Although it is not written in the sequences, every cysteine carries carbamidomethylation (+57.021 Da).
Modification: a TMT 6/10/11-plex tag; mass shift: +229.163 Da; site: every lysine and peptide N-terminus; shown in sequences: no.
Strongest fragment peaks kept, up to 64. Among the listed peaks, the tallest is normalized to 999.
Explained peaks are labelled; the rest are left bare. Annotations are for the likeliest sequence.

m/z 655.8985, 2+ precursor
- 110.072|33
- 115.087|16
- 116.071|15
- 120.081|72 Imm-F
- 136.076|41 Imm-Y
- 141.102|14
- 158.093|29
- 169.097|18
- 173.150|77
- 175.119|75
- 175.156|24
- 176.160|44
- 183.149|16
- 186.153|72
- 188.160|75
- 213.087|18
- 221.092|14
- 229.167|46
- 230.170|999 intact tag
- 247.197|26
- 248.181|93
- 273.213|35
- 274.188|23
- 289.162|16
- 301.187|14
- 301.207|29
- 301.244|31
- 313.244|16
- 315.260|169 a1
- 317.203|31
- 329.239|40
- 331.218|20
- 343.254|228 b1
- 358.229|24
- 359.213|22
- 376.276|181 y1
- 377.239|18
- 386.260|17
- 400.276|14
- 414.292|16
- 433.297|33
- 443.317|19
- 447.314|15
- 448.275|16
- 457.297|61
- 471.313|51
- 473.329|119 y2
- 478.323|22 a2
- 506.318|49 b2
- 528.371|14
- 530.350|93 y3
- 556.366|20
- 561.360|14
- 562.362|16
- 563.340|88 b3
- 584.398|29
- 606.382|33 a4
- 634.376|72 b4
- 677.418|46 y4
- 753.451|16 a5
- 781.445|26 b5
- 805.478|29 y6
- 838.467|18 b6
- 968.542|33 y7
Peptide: LYGAFGPK
Certainty: 99%
Explained intensity: 63%
Measured neutral mass: 1309.782 Da

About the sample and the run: Sample source (organism): Emiliania huxleyi. enzyme=trypsin. MS/MS on Q Exactive HF, fragmentation by HCD.